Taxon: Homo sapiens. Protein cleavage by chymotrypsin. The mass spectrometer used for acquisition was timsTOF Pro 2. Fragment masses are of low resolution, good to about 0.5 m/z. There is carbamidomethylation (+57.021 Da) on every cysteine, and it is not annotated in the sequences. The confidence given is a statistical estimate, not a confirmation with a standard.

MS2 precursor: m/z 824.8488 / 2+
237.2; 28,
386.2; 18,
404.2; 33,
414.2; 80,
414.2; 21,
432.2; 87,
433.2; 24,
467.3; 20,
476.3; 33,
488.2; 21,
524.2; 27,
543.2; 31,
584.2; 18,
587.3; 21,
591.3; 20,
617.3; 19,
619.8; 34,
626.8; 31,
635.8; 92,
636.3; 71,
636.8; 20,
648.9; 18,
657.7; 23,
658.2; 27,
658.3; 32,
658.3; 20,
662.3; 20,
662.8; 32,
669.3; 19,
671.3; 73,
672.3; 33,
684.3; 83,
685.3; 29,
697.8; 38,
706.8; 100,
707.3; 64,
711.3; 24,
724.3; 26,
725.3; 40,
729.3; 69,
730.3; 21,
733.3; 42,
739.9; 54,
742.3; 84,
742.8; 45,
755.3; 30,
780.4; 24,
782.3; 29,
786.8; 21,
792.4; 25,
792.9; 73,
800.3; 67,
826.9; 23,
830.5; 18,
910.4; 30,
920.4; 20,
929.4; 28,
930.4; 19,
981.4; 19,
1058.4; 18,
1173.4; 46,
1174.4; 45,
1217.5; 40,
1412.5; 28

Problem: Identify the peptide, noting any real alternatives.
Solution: SESGAPEAAEEDPAAAF (confidence 99%)

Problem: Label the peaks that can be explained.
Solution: y2 at 237.2, a5 at 404.2, b5-H2O at 414.2, b5 at 432.2, b5 isotope at 433.2, y5 at 476.3, y6 at 591.3, b7 at 658.3, b8-H2O at 711.3, b8 at 729.3, b8 isotope at 730.3, b9-H2O at 782.3, b9 at 800.3, y9 at 920.4, b10 at 929.4, b10 isotope at 930.4, b11 at 1058.4, b12 at 1173.4, y12 at 1217.5, b15 at 1412.5